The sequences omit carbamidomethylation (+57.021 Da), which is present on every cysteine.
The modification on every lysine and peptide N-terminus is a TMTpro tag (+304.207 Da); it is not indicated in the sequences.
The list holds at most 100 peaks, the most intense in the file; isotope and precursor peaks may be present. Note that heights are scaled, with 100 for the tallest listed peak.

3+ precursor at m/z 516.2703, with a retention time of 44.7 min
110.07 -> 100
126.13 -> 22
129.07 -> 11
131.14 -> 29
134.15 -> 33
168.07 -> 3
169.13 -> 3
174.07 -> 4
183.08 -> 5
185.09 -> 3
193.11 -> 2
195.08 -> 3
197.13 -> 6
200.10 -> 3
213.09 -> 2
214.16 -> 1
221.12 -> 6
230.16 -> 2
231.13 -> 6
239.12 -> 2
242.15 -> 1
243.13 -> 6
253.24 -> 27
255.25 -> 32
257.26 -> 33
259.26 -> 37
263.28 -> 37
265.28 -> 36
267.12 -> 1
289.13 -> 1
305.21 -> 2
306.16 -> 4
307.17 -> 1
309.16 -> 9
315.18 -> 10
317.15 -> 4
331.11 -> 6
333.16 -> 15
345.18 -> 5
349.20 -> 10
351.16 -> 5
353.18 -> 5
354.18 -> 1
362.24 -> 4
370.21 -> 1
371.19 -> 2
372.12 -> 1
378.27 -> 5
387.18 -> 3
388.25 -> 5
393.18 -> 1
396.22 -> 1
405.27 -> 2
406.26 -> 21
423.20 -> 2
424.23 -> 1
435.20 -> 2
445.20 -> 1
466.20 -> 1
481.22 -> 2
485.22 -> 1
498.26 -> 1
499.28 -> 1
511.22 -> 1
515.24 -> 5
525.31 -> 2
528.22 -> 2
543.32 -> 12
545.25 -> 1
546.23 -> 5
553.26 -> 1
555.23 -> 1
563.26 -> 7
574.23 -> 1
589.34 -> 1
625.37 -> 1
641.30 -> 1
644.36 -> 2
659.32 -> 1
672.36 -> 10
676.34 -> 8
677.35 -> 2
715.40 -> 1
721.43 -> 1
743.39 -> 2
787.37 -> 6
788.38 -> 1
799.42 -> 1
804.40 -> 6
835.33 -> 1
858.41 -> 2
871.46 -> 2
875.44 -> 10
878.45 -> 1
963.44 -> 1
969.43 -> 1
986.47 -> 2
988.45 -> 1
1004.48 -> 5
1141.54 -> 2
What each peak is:
y(2)	306.16
y(3)	435.20
y(4)	563.26
y(5)	676.34
y(6)	804.40
y(7)	875.44
y(8)	1004.48
y(9)	1141.54
b(1)	406.26
b(2)	543.32
b(3)	672.36
b(4)	743.39
b(5)	871.46
y(4)-18	545.25
y(4)-17	546.23
y(5)-17	659.32
y(6)-17	787.37
y(7)-17	858.41
y(8)-18	986.47
b(2)-18	525.31
a(1)	378.27
a(3)	644.36
IQE-18 internal	353.18
QIQ internal	370.21
IQE internal	371.19
HEAQ internal	466.20
imm(H)	110.07
whole tag	305.21
reporter ion	126.13
reporter ion	131.14
reporter ion	134.15
y(2) 13C	307.17
y(5) 13C	677.35
y(6)-17 13C	788.38
Matches:
- THEAQIQEMR (confidence 0.99)
Monoisotopic mass: 1545.7894 Da
Mass error: -0.2 ppm
Explained intensity: 45%
Observed mass: 1545.789 Da
Stretches of unproven order: M9-R10

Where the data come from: The biological source of the sample is Cricetulus griseus. Conditions of this sample: run type: fraction series; strain: CHO-K1 GS; material: cells; extract: tryptic peptides, high pH reversed-phase fraction; fraction: fraction 1. Proteolysis: trypsin. Data acquired on timsTOF Pro.